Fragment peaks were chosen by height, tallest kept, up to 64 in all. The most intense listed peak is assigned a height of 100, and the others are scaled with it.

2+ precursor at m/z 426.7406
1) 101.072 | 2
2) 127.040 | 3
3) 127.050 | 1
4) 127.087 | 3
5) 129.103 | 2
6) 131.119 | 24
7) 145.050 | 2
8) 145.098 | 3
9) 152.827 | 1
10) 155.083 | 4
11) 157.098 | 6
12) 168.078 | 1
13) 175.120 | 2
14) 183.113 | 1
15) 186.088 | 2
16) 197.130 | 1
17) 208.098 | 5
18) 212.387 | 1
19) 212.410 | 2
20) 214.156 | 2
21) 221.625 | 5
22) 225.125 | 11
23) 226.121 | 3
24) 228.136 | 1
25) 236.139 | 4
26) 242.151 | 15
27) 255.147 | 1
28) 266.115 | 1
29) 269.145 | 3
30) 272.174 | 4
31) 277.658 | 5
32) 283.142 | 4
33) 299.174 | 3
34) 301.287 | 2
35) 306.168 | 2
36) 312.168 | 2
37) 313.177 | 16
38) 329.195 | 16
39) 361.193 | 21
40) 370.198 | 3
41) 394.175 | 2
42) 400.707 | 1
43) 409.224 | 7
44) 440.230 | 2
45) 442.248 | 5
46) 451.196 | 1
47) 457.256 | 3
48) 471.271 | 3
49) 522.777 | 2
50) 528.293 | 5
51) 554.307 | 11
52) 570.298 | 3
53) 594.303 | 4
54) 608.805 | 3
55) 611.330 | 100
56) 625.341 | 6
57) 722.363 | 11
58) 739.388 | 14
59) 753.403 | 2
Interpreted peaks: {"611.330": "y6", "329.195": "y3", "242.151": "b3", "554.307": "y5", "277.658": "y5^2+", "594.303": "y6-NH3", "155.083": "int(GP)", "283.142": "int(GPQ)", "272.174": "y2", "299.174": "b4", "269.145": "y5-NH3^2+", "226.121": "int(PQ)", "127.087": "int(GP-CO)", "457.256": "y4", "175.120": "y1", "101.072": "a2", "440.230": "y4-NH3", "186.088": "int(QG)", "312.168": "y3-NH3", "214.156": "a3", "306.168": "y6^2+", "228.136": "int(GLG)", "255.147": "y2-NH3"}
Potential peptides:
* AGLGPQGPR, confident, 99%
Molecular formula: C36H61N13O11 | Calculated mass: 851.4613 Da | Precursor mass error: +6.2 ppm | Explained intensity: 51% | Bond coverage: 6 of 8 | Taxon: Homo sapiens | Order not fixed by the main ion series: A1-L3

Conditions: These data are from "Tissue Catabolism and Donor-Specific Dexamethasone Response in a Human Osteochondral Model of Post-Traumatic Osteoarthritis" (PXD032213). The sample material stems from Homo sapiens. Proteins were digested with trypsin. MS/MS on Q Exactive HF-X, fragmentation by HCD.